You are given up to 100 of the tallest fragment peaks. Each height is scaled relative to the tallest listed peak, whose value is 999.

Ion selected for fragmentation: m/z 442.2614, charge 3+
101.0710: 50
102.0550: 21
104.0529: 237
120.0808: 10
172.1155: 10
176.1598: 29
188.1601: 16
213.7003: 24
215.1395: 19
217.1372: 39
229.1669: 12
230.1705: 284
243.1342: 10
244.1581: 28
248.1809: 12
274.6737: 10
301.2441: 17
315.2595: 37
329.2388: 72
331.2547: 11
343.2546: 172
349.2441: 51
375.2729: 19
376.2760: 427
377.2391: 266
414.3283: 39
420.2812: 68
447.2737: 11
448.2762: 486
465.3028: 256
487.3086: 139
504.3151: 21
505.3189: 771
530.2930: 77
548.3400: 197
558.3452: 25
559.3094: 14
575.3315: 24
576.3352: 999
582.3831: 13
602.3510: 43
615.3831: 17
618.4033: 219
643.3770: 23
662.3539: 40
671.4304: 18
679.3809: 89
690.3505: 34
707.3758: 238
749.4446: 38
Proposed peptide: [+229.1629]-FAQMLEK[+229.1629]
Confidence in the match: confident
Molecular formula: C55[13C]8H103N11[15N]2O15S
Monoisotopic mass: 1323.7626 Da
Precursor error: -0.2 ppm
Matched intensity: 81%
Backbone bonds with an ion: 6 of 6
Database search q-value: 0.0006
From protein: Isocitrate dehydrogenase [NADP], mitochondrial (IDH2, P48735)
Location: 394-400
Residues the ladder does not order: none
Interpreted peaks: y1 = 376.28, y2 = 505.32, y3 = 618.40, y4 = 749.44, b1 = 377.24, b2 = 448.28, b3 = 576.34, b4 = 707.38, y2-H2O = 487.31, y2-H2O++ = 244.16, b3-NH3 = 559.31, b4-NH3 = 690.35, a1 = 349.24, a2 = 420.28, a3 = 548.34, a4 = 679.38, int LE-CO = 215.14, int LE = 243.13, Imm-Q = 101.07, Imm-E = 102.06, Imm-M = 104.05, Imm-F = 120.08, cleaved tag = 230.17

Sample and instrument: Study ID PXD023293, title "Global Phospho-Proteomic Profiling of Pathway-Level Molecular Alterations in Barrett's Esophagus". The specimen is from Homo sapiens. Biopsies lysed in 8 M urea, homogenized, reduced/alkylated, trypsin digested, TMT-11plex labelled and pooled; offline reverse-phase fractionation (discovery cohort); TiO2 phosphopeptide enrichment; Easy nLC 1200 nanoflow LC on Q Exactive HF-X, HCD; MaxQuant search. Sample details: material: esophageal biopsy; multiplexed: Barrett's esophagus, paired adjacent normal and non-Barrett's control biopsies. Peptides were produced with trypsin as the protease. Instrument used: Q Exactive HF-X. Peaks come from MaxQuant's processed lists, in which most multiply charged fragments are given as 1+.